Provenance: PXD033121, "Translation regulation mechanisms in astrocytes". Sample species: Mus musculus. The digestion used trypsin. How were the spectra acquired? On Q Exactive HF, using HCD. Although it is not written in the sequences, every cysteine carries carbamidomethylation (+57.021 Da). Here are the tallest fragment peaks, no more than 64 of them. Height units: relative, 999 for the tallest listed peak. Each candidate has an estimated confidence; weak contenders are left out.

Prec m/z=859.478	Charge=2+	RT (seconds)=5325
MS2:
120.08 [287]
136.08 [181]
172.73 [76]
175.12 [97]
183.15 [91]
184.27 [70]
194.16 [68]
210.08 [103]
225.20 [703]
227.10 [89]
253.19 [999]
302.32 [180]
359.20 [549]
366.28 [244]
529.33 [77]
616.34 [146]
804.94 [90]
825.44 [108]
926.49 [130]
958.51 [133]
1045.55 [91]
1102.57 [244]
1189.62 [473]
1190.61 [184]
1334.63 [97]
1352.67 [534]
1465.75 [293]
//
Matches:
  (+26)-LLIYSGSTLQSGIPSR: 0.80
Precursor neutral mass: 1716.941 Da
Ion assignments: imm(Y) 136.08, y1 175.12, a2 225.20, b2 253.19, y3 359.20, b3 366.28, b4 529.33, y6 616.34, y9 958.51, y10 1045.55, y11 1102.57, b11 1189.62, y13 1352.67, y14 1465.75